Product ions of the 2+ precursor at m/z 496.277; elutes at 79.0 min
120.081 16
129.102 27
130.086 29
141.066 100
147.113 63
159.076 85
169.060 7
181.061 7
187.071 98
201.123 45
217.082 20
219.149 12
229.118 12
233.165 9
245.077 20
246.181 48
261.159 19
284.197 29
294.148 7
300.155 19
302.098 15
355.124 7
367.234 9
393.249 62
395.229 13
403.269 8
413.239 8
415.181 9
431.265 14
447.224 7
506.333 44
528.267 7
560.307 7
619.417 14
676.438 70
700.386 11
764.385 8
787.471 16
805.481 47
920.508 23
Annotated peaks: y1 +K 147.113, y2 +V 246.181, y3 +F 393.249, y4 +L 506.333, y5 +L 619.417, y6 +G 676.438, y7 +E 805.481, y8 +D 920.508, b2 +AD 187.071, y1-H2O 129.102, y1-NH3 130.086, y7-H2O 787.471, b2-H2O 169.060, b4-H2O 355.124, a2 159.076, internal DE-CO 217.082, internal LF-CO 233.165, internal DE 245.077, internal LF 261.159, internal GLL 284.197, internal EGL 300.155, internal DEG 302.098, internal EGLL 413.239, internal DEGL 415.181, internal GLLF 431.265, F immonium 120.081
Match: ADEGLLFVK
How sure: firm
Lower-ranked matches: none in contention
Mods: none
Chemical formula: C46H74N10O14
Matched intensity: 76%
Backbone bonds with an ion: 8 of 8
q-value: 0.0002
Protein: Lipoyl-binding domain-containing protein (AXG93_1335s1120, A0A176W7L6)
Peptide ends: one end was not made by the enzyme

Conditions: The sample was sourced from Marchantia polymorpha. Digestion was done with trypsin. MS2 spectra: HCD, acquired on Orbitrap Exploris 480.